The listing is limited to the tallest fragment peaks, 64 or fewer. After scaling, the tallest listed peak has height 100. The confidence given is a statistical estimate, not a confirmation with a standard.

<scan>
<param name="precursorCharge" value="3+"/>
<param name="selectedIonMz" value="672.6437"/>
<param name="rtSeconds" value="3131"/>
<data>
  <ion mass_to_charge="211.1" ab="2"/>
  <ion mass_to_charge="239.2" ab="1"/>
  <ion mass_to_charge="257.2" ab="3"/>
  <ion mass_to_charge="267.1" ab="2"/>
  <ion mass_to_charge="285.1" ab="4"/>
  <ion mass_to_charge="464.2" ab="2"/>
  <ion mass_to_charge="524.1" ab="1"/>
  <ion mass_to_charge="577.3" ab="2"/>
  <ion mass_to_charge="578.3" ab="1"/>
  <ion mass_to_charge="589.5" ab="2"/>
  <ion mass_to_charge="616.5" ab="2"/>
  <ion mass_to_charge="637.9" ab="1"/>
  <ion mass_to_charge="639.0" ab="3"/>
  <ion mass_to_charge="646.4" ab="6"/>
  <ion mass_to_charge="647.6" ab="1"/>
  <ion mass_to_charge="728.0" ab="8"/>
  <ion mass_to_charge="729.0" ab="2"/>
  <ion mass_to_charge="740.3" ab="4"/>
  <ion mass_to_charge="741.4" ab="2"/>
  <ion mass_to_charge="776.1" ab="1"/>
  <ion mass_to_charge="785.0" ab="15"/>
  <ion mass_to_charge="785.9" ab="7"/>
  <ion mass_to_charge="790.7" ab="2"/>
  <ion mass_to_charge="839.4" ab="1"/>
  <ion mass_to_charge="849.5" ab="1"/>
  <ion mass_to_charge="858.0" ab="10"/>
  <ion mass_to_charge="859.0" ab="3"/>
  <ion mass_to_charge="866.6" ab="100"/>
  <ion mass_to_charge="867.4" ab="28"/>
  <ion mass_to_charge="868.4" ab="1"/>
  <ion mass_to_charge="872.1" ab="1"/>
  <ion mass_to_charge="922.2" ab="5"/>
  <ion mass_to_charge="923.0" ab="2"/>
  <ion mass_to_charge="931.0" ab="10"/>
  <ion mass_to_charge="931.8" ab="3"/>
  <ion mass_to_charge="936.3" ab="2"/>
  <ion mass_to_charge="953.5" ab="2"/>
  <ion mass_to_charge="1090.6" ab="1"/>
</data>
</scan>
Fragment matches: 464.2 = y4; 577.3 = y5; 740.3 = y6; 1090.6 = y9; 646.4 = y11^2; 728.0 = y12^2; 785.0 = y13^2; 866.6 = y14^2; 931.0 = y15^2; 285.1 = b2; 639.0 = b10^2; 267.1 = b2-H2O; 257.2 = a2; 741.4 = y6+i
Best match: [Acetyl]-LEYNYNSHNVYIMADK
Assignment confidence: fairly high, 85%
Other possibilities: other [very low, 15%]
Modifications: acetylation on the N-terminus; Molecular formula: C90H130N22O29S; Calculated monoisotopic mass: 2014.9095 Da; Mass error: -0.1 ppm; Matched intensity: 66%; Bond coverage: 9 of 15; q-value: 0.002; Protein match: Green fluorescent protein (GFP, P42212); Protein's organism: Aequorea victoria; Residues the ladder does not order: N6-S7, H8-V10, M13-K16

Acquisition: Species: Trypanosoma cruzi Dm28c. Sample conditions: strain: Dm28c; treatment: pull-down bait TcSub2. The peptides come from proteins digested with trypsin. MS used: LTQ Orbitrap XL ETD. Fragment tolerance: 0.5 m/z.